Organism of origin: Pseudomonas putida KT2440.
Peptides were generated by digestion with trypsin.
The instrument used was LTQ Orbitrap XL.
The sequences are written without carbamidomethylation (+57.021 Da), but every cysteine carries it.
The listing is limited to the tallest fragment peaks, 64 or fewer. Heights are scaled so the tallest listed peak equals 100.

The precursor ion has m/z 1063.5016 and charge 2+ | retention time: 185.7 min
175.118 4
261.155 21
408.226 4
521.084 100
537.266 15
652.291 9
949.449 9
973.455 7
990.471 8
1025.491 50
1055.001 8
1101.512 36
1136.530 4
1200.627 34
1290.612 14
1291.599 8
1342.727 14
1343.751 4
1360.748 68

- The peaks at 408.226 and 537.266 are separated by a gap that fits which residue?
  The step is 129.040; glutamate (E) has residue mass 129.043 and matches it.

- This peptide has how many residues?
  17 residues long.

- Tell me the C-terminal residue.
  The residue is lysine (K).

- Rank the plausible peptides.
  LDANFFQHQPYLDEFNK (prob. 99%)

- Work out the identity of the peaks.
  261.155 y2+, 408.226 y3+, 537.266 y4+, 652.291 y5+, 1025.491 y8+, 1290.612 y10+, 949.449 y15++, 973.455 b8+, 1101.512 b9+, 1136.530 y9-NH3+, 1055.001 precursor-NH3++